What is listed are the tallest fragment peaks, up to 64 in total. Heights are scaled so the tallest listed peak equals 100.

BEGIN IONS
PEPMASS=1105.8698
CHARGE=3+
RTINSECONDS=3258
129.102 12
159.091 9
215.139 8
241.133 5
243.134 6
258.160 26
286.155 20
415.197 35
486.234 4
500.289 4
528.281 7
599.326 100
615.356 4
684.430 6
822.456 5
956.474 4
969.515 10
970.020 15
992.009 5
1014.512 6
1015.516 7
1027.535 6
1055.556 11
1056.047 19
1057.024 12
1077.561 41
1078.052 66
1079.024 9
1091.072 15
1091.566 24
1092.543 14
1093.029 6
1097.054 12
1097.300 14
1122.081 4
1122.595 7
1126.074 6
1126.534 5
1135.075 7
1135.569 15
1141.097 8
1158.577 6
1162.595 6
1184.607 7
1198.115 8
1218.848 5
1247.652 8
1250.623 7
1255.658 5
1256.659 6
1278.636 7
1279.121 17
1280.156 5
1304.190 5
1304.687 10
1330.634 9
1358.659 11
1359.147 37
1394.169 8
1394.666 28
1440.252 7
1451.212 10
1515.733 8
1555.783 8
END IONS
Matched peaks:
  1078.052 y20 2+
  1135.569 y21 2+ +D
  1250.623 y23 2+ +MV
  1279.121 y24 2+ +G
  1330.634 y25 2+ +C
  1394.666 y27 2+ +AG
  1451.212 y28 2+ +I
  1515.733 y29 2+ +E
  286.155 b2 +WV
  415.197 b3 +E
  528.281 b4 +I
  599.326 b5 +A
  1359.147 b25 2+
  258.160 a2
  500.289 a4
  215.139 int EI-CO
  243.134 int EI
  159.091 imm. W
Top candidate: WVEIAGCGMVDPN[Deamidated]VFEAVDRELGLDPGAQAR
Est. probability: 60%
Alternative assignments: something unlisted, 40%
Neutral mass: 3314.588 Da

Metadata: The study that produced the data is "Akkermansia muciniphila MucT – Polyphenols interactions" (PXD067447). The biological source of the sample is Akkermansia muciniphila ATCC BAA-835. Recorded for this sample: strain: MucT (ATCC BAA-835); material: cells; medium: basal medium; treatment: vehicle control; time: 12 h. Digest: trypsin. Setup: Orbitrap Exploris 480, HCD.